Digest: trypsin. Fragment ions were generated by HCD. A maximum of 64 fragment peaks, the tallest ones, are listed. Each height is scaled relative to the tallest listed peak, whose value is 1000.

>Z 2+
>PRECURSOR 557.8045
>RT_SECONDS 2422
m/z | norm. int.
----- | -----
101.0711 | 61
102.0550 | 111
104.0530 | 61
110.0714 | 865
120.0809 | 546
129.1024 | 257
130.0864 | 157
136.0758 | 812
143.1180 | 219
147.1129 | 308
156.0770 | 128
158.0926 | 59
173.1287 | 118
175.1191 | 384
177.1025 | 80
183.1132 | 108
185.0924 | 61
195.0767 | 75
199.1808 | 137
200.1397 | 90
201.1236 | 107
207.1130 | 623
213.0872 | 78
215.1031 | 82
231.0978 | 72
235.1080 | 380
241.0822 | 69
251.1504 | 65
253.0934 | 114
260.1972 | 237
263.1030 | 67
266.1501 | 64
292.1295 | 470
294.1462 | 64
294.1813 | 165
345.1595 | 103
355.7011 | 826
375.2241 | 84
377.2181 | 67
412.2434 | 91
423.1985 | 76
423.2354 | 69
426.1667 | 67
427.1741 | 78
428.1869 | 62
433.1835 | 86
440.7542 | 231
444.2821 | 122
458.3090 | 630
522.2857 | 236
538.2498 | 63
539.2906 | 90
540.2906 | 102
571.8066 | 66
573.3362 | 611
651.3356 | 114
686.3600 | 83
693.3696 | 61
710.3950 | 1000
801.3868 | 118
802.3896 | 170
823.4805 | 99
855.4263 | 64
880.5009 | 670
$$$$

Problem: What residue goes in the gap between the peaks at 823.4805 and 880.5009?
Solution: With a residue mass of 57.0215, glycine (G) matches the gap of 57.0204.

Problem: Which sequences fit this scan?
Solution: AYGIHDGLLR
Est. probability: 99%

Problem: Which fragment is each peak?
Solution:
y6 710.3950
imm H 110.0714
y6++ 355.7011
imm Y 136.0758
y8 880.5009
y4 458.3090
a2 207.1130
y5 573.3362
b3 292.1295
y1 175.1191
b2 235.1080
y9++ 522.2857
y8++ 440.7542
internal HD 253.0934
y7 823.4805
y7++ 412.2434
internal GIHD 423.1985
internal IH 251.1504
y6-NH3 693.3696
y1-NH3 158.0926

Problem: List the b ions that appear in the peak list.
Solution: b2 and b3.

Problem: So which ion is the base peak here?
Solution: That's y6 at m/z 710.3950, in other words the last 6 residues (HDGLLR), charge 1+.

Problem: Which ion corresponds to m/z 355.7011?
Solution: Assignment for m/z 355.7011: y6++, i.e. the last 6 residues (HDGLLR), charge 2+.

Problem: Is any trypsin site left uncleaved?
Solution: No missed sites.